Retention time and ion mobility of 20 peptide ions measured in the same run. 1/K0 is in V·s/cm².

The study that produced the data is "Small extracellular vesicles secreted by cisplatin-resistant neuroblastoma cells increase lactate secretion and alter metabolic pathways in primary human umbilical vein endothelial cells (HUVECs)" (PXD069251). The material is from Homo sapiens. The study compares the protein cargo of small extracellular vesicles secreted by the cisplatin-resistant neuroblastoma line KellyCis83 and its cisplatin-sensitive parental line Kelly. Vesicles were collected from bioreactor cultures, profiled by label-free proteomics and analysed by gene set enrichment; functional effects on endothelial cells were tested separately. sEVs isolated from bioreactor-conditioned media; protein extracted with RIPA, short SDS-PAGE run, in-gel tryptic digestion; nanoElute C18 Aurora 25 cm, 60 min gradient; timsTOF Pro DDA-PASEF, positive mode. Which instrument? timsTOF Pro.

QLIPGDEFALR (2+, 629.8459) RT 38.1 min; 1/K0 = 0.931
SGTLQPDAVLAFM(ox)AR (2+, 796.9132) RT 38.8 min; 1/K0 = 1.017
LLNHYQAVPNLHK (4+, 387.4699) RT 18.5 min; 1/K0 = 0.739
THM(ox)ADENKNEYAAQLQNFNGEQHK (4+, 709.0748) RT 17.6 min; 1/K0 = 0.935
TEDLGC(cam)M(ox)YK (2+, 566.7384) RT 13.3 min; 1/K0 = 0.871
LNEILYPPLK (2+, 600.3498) RT 35.9 min; 1/K0 = 0.901
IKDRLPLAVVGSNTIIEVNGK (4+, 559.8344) RT 35.9 min; 1/K0 = 0.844
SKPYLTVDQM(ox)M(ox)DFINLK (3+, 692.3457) RT 34.8 min; 1/K0 = 0.853
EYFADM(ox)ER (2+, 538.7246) RT 15.6 min; 1/K0 = 0.886
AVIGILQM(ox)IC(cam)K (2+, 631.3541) RT 39.9 min; 1/K0 = 0.925
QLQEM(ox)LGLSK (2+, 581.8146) RT 22.6 min; 1/K0 = 0.905
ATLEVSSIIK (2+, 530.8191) RT 32.5 min; 1/K0 = 0.858
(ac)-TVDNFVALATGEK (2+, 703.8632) RT 41.9 min; 1/K0 = 0.967
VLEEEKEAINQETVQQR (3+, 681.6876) RT 20.9 min; 1/K0 = 0.859
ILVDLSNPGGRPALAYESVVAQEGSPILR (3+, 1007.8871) RT 47.0 min; 1/K0 = 1.074
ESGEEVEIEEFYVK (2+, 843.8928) RT 38.0 min; 1/K0 = 1.075
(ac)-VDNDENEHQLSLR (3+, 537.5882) RT 20.4 min; 1/K0 = 0.825
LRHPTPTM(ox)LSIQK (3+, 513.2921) RT 15.0 min; 1/K0 = 0.811
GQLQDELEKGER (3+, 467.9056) RT 17.4 min; 1/K0 = 0.780
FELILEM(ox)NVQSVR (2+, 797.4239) RT 40.2 min; 1/K0 = 1.030